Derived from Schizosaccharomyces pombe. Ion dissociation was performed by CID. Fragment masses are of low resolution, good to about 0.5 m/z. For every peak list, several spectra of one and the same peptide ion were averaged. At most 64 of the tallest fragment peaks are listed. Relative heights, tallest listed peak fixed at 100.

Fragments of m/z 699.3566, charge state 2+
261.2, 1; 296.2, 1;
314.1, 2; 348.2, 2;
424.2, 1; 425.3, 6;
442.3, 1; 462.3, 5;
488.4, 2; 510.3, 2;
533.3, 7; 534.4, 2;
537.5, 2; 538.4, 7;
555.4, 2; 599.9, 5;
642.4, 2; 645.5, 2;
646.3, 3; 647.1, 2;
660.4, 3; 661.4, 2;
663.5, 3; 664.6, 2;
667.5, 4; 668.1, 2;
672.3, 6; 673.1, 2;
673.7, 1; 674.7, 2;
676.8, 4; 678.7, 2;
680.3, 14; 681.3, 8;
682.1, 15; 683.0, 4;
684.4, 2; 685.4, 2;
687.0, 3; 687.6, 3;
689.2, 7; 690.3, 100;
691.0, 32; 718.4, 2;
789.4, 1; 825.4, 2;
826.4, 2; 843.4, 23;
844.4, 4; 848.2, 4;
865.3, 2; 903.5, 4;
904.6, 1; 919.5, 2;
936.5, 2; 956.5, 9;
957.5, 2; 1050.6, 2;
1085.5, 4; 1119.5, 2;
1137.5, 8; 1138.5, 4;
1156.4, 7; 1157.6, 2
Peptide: QLAEIYFANSNK (prob. 0.99)
PTMs: none
Formula: C63H96N16O20
Calculated monoisotopic mass: 1396.6987 Da
Bonds covered: 8 of 11
Organism: Schizosaccharomyces pombe
Order not shown by the fragments: Q1-A3, N11-K12
Fragment matches:
348.2,y3
462.3,y4
533.3,y5
680.3,y6
843.4,y7
956.5,y8
1085.5,y9
555.4,b5
718.4,b6
936.5,b8
1137.5,b10
826.4,y7-NH3
425.3,b4-NH3
538.4,b5-NH3
690.3,parent-H2O 2+
534.4,y5 M+1
681.3,y6 M+1
844.4,y7 M+1
957.5,y8 M+1